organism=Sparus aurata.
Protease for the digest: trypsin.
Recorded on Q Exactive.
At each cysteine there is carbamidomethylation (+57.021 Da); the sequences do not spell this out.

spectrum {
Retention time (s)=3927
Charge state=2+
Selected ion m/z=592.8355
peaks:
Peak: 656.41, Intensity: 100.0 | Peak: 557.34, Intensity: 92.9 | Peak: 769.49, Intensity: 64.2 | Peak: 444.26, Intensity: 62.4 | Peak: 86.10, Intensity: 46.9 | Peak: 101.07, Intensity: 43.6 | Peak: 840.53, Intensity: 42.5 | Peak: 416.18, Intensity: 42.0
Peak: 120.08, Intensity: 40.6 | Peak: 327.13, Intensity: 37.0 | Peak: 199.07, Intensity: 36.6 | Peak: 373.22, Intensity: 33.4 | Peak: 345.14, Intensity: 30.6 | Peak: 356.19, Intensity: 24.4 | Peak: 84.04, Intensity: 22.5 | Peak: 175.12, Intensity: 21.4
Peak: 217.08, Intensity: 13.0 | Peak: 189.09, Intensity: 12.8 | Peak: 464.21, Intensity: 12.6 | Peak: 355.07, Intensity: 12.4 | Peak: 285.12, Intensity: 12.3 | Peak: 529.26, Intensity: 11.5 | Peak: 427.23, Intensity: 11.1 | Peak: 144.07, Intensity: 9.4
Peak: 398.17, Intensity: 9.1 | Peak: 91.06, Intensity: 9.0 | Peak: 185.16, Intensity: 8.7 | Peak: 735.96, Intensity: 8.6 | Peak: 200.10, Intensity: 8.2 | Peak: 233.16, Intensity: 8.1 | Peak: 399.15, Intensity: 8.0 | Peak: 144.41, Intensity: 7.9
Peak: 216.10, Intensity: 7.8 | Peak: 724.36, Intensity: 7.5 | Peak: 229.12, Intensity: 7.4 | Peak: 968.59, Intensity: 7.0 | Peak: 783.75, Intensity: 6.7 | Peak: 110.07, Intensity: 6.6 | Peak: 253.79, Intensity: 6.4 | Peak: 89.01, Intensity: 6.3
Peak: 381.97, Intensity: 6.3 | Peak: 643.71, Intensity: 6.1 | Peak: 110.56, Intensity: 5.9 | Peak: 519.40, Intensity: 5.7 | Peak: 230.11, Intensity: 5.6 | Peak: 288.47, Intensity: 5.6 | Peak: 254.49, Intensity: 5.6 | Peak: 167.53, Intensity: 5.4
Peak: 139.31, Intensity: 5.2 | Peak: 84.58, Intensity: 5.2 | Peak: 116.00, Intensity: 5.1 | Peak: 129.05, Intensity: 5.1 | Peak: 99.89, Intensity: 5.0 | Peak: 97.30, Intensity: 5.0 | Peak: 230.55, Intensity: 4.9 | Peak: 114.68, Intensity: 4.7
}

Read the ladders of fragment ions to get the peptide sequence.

A neutral mass of 1183.656 Da follows from the precursor at m/z 592.8355 with charge 2+.

Starting from water plus a proton (19.018), the y series reads from the C-terminus:
y1 175.12: +156.10 = R
y3 373.22: +198.10 = possibly P + T (order not shown)
y4 444.26: +71.04 = A
y5 557.34: +113.08 = L/I
y6 656.41: +99.07 = V
y7 769.49: +113.08 = L/I
y8 840.53: +71.04 = A
y9 968.59: +128.06 = Q
From the final y ion to the whole peptide (MH+): 216.07 = possibly D + T, or E + S (order not shown)

Series: b; read from: N-terminus; start: a proton (1.007):
b2 217.08: +216.07 = possibly D + T, or E + S (order not shown)
b3 345.14: +128.06 = Q
b4 416.18: +71.04 = A
b5 529.26: +113.08 = L/I

From these steps alone: [216.07]QALVLA[198.10]R. Leu and Ile weigh the same, so both are written L.

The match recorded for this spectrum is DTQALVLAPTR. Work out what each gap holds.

DT accounts for the 216.07 gap (calc. 216.075).
PT accounts for the 198.10 gap (calc. 198.100).
Whole peptide: calculated 1183.656 Da, measured 1183.656.

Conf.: firm, 99%
What each peak is:
84.04 → immonium Q-NH3
86.10 → immonium L/I
101.07 → immonium Q
175.12 → y1
189.09 → a2
199.07 → b2-H2O
200.10 → int(QA)
217.08 → b2
230.11 → int(TQ)
327.13 → b3-H2O
345.14 → b3
356.19 → y3-NH3
373.22 → y3
398.17 → b4-H2O
399.15 → b4-NH3
416.18 → b4
427.23 → y4-NH3
444.26 → y4
529.26 → b5
557.34 → y5
656.41 → y6
769.49 → y7
840.53 → y8
968.59 → y9